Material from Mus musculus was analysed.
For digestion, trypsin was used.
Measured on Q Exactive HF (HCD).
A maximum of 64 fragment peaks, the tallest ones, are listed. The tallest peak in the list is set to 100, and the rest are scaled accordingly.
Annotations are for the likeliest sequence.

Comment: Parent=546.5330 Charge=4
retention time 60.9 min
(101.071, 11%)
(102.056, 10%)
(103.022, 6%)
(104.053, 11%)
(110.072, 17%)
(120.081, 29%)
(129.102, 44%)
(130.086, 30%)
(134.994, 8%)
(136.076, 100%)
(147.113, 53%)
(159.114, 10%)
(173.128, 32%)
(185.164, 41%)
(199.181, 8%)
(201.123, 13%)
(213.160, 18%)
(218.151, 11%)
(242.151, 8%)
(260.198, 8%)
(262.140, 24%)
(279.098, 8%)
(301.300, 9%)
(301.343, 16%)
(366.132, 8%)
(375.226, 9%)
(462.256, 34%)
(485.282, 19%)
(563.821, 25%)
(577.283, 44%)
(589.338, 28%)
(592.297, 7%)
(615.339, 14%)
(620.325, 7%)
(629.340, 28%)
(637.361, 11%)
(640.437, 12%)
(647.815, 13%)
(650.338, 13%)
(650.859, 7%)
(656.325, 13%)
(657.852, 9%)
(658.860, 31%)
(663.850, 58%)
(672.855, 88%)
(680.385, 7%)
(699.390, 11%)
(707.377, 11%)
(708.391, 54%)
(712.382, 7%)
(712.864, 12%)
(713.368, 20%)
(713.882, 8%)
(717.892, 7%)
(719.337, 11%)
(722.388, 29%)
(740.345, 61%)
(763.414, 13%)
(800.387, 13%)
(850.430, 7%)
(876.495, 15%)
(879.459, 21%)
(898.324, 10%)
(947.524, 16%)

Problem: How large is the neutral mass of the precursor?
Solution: By the relation M = (m/z − 1.00728) × 4, M is 2182.103 Da.

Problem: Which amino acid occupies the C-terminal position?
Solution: K (lysine).

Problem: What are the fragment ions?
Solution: 147.113 [y1] | 262.140 [y2] | 375.226 [y3] | 462.256 [y4] | 577.283 [y5] | 740.345 [y6] | 800.387 [y14 2+] | 485.282 [b4] | 563.821 [b10 2+] | 629.340 [b11 2+] | 672.855 [b12 2+] | 722.388 [b13 2+] | 129.102 [y1-H2O] | 130.086 [y1-NH3] | 663.850 [b12-H2O 2+] | 713.882 [b13-NH3 2+] | 101.071 [a1] | 173.128 [int(TV-CO)] | 201.123 [int(TV)] | 279.098 [int(YD)] | 366.132 [int(YDS)] | 102.056 [imm E] | 104.053 [imm M] | 136.076 [imm Y]

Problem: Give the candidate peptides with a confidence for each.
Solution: QRTVVTVREGMSVYDSLDK
Match probability: 99%

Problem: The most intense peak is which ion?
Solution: m/z 136.076 = imm Y; the immonium ion of tyrosine.

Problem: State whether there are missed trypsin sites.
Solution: 2, namely after R2 and R8.